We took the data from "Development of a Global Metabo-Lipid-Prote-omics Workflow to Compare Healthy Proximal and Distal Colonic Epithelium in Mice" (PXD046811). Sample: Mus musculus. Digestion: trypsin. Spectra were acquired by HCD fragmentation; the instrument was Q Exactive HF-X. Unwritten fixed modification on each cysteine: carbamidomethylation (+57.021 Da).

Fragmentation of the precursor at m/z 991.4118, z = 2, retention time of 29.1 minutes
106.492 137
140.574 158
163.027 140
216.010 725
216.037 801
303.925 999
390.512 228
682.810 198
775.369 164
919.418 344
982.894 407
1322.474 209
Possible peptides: {"[Acetyl]-MENSDSNDKGSDQSAAQR": "60%", "something unlisted": "40%"}
Labelled peaks: y7 = 775.369 | y9 = 919.418 | b12 = 1322.474 | parent-NH3++ = 982.894